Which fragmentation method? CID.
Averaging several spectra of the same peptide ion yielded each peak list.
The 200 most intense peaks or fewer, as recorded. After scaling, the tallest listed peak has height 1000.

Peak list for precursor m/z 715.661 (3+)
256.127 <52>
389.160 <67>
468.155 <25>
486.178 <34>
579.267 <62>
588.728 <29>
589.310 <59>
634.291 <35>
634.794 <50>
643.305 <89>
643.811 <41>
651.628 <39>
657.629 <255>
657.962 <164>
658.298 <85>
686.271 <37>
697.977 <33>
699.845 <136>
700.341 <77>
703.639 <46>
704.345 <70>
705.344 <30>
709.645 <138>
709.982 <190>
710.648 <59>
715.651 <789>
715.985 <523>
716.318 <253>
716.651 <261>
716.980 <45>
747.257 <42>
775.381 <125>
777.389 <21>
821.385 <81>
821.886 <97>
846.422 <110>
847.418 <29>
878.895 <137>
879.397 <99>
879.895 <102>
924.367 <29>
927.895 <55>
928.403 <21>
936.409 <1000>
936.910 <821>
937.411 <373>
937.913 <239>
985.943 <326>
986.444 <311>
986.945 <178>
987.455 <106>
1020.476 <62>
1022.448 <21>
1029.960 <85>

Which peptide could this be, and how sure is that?
SSVDDDQLQHSSAADQQSVK
Conf.: confident, 99%
Lower-ranked matches: -

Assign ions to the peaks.
ion	m/z
y17++	936.409
y17++ isotope	936.910
prec+++	715.651
prec+++ isotope	715.985
y17++ 2nd isotope	937.411
y18++	985.943
y18++ isotope	986.444
prec+++ 3rd isotope	716.651
y18+++	657.629
prec+++ 2nd isotope	716.318
y17++ 3rd isotope	937.913
prec-H2O+++ isotope	709.982
y18++ 2nd isotope	986.945
y18+++ isotope	657.962
prec-H2O+++	709.645
y16++	878.895
y13++	699.845
y7+	775.381
y8+	846.422
y18++ 3rd isotope	987.455
y16++ 2nd isotope	879.895
y16++ isotope	879.397
y15++ isotope	821.886
y12++	643.305
y18+++ 2nd isotope	658.298
y15++	821.385
y13++ isotope	700.341
y6+	704.345
b4+	389.160
y10+	1020.476
y11++	579.267
y5+	589.310
y17-NH3++	927.895
b3-H2O+	256.127
y12-NH3++	634.794
b7+	747.257
y12++ isotope	643.811
y12-H2O++	634.291
b5-H2O+	486.178
y6+ isotope	705.344
y8+ isotope	847.418
y17-NH3++ isotope	928.403